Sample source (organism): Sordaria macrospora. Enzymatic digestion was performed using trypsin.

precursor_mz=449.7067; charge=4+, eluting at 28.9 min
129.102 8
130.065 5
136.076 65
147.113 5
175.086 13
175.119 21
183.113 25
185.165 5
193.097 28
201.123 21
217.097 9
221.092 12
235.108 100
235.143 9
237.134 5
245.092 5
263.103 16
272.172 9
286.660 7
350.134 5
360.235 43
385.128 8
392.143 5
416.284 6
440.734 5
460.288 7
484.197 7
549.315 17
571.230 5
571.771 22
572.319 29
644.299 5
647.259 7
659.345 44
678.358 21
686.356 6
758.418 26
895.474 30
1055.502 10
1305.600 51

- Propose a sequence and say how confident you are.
    DFEVYSC[+57.0215]HVSPDGKR (0.99)

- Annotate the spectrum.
  immonium Y 136.08 | y1 175.12 | a2 235.11 | int(HV) 237.13 | b2-H2O 245.09 | b2 263.10 | y5++ 286.66 | y3 360.24 | int(SC[+57.0215]H) 385.13 | b3 392.14 | int(SC[+57.0215]HV) 484.20 | y10++ 571.77 | y5 572.32 | y11-H2O++ 644.30 | y6 659.35 | y7 758.42 | y8 895.47 | y9 1055.50 | y11 1305.60

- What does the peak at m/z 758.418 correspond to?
  Peak at m/z 758.418, assigned y7: the last 7 residues (VSPDGKR), charge 1+.

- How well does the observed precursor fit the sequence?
  The m/z should be 449.7072 in theory, so the error is -1.0 ppm.

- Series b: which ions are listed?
  b2 and b3.

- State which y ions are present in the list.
  y1, y3, y5, y6, y7, y8, y9, y10 and y11.